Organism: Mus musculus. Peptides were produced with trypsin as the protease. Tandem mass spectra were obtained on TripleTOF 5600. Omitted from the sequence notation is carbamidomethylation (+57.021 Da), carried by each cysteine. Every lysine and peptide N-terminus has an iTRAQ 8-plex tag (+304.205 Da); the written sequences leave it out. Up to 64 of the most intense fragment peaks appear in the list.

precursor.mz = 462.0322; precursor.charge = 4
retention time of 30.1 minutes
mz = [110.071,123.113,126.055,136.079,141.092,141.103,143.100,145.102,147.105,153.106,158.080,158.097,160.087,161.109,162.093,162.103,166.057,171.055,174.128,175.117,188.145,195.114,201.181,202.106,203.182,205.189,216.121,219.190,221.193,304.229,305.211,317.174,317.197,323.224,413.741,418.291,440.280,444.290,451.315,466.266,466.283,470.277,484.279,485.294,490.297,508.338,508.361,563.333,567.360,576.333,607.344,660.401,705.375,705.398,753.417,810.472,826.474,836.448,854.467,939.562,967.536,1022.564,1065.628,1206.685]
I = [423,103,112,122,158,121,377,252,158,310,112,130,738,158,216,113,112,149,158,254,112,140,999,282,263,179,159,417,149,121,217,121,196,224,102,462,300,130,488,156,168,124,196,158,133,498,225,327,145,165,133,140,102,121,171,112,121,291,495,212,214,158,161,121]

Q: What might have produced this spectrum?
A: RYETLVGTIGK - 99%

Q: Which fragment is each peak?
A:
mz,ion
305.211,tag ion
451.315,y1
484.279,b5++
508.338,y2
607.344,b2-NH3
753.417,b3
826.474,a4
836.448,b4-H2O
854.467,b4
967.536,b5
1206.685,b8-H2O

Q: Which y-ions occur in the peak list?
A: y1 and y2.